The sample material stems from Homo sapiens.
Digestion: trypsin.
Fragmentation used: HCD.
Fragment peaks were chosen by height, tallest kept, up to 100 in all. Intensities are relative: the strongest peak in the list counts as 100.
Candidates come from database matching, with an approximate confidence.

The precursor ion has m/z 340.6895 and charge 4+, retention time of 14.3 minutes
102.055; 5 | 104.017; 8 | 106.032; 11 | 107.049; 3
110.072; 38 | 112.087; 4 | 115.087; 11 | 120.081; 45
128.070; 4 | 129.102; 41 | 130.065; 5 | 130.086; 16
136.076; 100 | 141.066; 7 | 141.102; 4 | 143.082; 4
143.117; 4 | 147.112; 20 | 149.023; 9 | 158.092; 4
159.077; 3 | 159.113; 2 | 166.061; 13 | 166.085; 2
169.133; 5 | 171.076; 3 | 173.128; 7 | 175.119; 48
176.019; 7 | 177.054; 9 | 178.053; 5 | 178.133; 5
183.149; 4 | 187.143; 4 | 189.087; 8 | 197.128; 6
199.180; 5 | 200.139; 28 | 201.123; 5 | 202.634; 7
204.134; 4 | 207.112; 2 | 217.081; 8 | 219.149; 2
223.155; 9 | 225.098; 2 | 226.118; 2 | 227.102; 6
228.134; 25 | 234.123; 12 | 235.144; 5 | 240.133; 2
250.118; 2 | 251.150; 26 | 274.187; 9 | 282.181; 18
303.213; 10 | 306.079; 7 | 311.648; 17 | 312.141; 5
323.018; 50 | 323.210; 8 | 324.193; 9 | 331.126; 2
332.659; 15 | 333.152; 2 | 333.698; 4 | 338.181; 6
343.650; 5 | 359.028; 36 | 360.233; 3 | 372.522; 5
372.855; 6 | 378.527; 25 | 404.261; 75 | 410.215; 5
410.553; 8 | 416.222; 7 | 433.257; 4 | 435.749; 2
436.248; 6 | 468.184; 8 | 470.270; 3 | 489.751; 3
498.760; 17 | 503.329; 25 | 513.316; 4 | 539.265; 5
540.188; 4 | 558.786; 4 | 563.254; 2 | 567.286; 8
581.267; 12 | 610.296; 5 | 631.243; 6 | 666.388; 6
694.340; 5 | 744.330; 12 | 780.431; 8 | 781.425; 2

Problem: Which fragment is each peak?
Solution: immonium E = 102.06 | immonium H = 110.07 | immonium R-NH3 = 112.09 | immonium Y = 136.08 | y1-NH3 = 158.09 | y1 = 175.12 | a2 = 199.18 | y3++ = 202.63 | y2 = 303.21 | internal SEN = 331.13 | y5++ = 333.70 | internal LHS = 338.18 | y9+++ = 378.53 | y3 = 404.26 | y10+++ = 416.22 | b4-H2O = 433.26 | internal HSEN = 468.18 | y8-H2O++ = 489.75 | y8++ = 498.76 | y4 = 503.33 | y9++ = 567.29 | y5 = 666.39 | y6 = 780.43

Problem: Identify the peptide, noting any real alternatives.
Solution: LLHSENYVTKR (confident, 99%)